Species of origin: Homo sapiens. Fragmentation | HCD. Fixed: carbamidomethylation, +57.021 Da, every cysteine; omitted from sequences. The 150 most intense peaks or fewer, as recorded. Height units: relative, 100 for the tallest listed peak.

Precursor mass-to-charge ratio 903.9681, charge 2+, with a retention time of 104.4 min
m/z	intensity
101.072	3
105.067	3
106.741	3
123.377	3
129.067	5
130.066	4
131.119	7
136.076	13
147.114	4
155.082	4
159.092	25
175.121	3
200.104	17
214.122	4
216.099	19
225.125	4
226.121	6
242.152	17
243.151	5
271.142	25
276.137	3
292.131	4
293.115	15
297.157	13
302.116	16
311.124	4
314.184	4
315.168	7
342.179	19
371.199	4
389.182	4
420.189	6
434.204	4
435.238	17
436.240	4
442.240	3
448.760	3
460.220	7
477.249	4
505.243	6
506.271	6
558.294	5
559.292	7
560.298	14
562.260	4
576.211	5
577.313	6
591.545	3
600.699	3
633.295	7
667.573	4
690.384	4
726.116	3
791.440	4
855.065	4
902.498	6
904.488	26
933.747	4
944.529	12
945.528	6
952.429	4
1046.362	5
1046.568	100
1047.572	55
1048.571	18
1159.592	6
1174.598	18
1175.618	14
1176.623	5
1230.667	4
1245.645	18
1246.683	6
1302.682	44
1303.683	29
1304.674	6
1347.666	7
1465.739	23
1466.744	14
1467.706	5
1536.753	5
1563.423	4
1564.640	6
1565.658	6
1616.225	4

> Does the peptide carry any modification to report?
No modifications to list.

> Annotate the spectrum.
101.07: a2, 129.07: b2, 136.08: imm. Y, 175.12: y1, 200.10: b3, 226.12: internal-QP, 271.14: b4, 292.13: internal-AYG, 297.16: internal-AQP, 314.18: a5, 342.18: b5, 420.19: internal-YGAQ, 435.24: y3, 436.24: y3 13C, 477.25: a6, 505.24: b6, 506.27: y4, 562.26: b7, 577.31: y5, 633.30: b8, 690.38: y6, 791.44: y7, 1046.57: y10, 1047.57: y10 13C, 1048.57: y10 13C2, 1174.60: y11, 1245.65: y12, 1302.68: y13, 1303.68: y13 13C, 1465.74: y14, 1466.74: y14 13C, 1536.75: y15

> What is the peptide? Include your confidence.
1. GAAAAYGAQPSATLAAPYR | 99%

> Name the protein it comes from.
RNA-binding protein 14 (RBM14, Q96PK6), residues 499 to 517.